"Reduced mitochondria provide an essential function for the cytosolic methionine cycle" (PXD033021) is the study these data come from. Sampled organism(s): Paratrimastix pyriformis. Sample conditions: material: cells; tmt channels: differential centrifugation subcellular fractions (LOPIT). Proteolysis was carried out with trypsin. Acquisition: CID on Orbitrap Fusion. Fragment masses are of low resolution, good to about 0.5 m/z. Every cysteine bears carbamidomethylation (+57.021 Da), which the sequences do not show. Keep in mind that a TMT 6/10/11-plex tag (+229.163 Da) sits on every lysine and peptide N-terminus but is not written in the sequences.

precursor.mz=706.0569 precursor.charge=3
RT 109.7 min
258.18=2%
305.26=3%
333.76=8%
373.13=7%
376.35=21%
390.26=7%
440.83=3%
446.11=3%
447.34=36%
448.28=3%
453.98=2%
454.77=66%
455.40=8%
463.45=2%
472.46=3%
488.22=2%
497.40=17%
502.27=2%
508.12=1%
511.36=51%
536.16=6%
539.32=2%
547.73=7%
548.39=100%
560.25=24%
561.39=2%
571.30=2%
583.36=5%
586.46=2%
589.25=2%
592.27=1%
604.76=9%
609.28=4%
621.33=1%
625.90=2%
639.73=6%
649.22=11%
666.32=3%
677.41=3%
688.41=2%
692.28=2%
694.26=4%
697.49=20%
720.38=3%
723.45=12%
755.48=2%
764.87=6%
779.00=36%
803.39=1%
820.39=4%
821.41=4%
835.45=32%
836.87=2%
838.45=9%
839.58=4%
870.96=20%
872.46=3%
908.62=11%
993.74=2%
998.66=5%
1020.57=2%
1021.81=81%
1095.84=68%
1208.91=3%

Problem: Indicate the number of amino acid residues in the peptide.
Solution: 14 amino acid residues.

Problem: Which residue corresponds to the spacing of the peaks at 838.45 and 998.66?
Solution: Peak-to-peak difference 160.21; matches cysteine (C) with carbamidomethylation, residue mass 160.03.

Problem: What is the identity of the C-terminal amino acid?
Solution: K, that is, lysine.

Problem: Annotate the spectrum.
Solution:
y1	376.35
y2	447.34
y4	723.45
y5	838.45
y6	998.66
y7	1095.84
y7++	548.39
y8++	604.76
b2	472.46
b3	609.28
b3++	305.26
b4	666.32
b4++	333.76
b5++	390.26
b6	908.62
b6++	454.77
b7	1021.81
b7++	511.36
b10++	697.49
b11++	779.00
b12++	835.45
b13++	870.96
y5-NH3	821.41
y7-H2O++	539.32
y3 or b8++	560.25
y2 M+1	448.28
y5 M+1	839.58

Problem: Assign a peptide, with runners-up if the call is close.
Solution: LEHGIEIPCDYLAK (firm, 99%)

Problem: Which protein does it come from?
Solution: Proteasome subunit alpha type-6-B (PAPYR_4888, A0ABQ8UIP3), residues 1774 to 1787.

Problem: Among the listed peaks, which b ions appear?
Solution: b2, b3, b4, b5, b6, b7, b10, b11, b12 and b13.